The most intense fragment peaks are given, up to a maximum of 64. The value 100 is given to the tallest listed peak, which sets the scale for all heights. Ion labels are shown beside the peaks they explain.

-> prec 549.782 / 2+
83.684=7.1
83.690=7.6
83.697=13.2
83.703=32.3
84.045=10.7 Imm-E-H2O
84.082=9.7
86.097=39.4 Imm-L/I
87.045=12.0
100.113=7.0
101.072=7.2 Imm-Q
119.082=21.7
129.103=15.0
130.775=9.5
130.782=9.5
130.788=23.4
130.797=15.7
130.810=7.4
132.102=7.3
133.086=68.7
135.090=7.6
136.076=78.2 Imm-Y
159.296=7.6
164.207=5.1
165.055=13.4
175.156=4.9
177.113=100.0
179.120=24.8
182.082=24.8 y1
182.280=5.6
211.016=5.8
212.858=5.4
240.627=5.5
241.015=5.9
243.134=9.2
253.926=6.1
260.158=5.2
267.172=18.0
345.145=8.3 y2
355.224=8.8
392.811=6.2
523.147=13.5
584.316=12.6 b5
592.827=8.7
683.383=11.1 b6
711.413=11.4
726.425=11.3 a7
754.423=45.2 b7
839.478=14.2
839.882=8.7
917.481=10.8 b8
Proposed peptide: RLQGEVAYY [very strong, 98%]
Elemental formula: C50H75N13O15
Calculated mass: 1097.5506 Da
Explained intensity: 31%
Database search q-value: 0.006
Source protein: Bromodomain adjacent to zinc finger domain protein 2B (BAZ2B, Q9UIF8)
Species: Homo sapiens
Precursor neutral mass: 1097.549 Da
Order not fixed by the main ion series: R1-E5

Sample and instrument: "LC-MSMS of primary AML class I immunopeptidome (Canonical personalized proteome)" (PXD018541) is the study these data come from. Derived from Homo sapiens. Conditions of this sample: material: leukemic blasts; clinical group: acute myeloid leukemia; extract: MHC class I peptides. No protease was used to prepare these peptides. Instrument for these spectra: Q Exactive HF.